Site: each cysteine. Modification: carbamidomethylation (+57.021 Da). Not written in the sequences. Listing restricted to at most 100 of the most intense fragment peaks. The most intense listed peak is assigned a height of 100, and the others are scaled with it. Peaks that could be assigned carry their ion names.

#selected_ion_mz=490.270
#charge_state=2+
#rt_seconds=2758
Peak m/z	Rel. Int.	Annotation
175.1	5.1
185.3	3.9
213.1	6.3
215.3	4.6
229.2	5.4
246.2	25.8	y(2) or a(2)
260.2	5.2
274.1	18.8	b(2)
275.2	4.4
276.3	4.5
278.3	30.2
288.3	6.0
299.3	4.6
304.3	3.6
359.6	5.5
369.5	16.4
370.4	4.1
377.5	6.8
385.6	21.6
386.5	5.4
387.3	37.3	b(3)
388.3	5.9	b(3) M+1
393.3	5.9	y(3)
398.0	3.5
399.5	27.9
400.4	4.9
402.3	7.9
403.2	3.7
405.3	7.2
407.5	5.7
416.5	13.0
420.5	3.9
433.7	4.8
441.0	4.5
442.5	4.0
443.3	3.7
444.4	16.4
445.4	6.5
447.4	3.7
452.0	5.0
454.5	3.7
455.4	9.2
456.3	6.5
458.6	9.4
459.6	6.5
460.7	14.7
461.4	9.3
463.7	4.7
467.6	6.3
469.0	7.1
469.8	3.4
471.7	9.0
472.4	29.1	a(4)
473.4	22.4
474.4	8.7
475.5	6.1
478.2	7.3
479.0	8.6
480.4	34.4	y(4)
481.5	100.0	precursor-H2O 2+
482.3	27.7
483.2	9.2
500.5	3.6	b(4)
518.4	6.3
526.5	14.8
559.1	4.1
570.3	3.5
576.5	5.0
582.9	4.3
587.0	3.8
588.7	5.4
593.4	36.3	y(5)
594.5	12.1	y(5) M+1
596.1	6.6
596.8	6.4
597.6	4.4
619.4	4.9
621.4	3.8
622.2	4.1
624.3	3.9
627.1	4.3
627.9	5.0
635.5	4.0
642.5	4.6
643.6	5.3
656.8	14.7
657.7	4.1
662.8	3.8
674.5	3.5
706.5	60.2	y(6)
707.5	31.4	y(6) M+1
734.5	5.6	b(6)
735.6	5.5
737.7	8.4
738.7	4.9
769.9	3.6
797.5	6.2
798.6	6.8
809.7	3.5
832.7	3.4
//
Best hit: CLLLSM[Oxidation]VK
Assignment confidence: 0.98
Lower-ranked matches: none
PTMs: oxidation on M6
Calculated monoisotopic mass: 978.5242 Da
Matched intensity: 40%
Bonds covered: 5 of 7
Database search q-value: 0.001
Protein match: Neurofibromin (Nf1, Q04690)
Protein positions: 491-498
Species: Mus musculus
Residues the ladder does not order: C1-L2, V7-K8

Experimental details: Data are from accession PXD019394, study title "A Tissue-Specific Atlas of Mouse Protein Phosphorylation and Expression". The sample was obtained from Mus musculus. Conditions of this sample: run type: fraction series; material: brain; extract: whole proteome, in-gel tryptic digest; fraction: 2. Proteins were digested with trypsin. Setup: LTQ Orbitrap, CID. Fragments were measured at unit resolution, so match them within 0.5 m/z.